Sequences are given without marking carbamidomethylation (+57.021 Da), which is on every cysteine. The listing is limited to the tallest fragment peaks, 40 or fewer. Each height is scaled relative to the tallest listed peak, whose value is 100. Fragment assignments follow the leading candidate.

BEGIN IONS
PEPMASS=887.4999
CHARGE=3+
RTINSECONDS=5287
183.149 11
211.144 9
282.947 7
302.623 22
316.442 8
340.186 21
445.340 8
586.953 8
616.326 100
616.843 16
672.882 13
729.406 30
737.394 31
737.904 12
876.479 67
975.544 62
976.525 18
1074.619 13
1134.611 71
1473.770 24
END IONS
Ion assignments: 616.326 (y5) | 729.406 (y6 +L) | 876.479 (y7 +F) | 975.544 (y8 +V) | 1074.619 (y9 +V) | 1134.611 (b11) | 672.882 (b13^2+ +PI) | 1473.770 (b14 +E) | 737.394 (b14^2+) | 183.149 (int PI-CO) | 211.144 (int PI) | 340.186 (int PIE)
Proposed sequence: ASLVLIAHDVDPIELVVFLPALCR
ID confidence: probable, 90%
Other possibilities: none
Molecular formula: C123H202N30O33S | Explained intensity: 82% | Bond coverage: 8 of 23 | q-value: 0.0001 | Measured neutral mass: 2659.478 Da

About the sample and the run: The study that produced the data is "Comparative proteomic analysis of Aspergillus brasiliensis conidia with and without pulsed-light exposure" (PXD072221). Species: Aspergillus brasiliensis CBS 101740. Digestion was done with trypsin. Instrument = Q Exactive HF.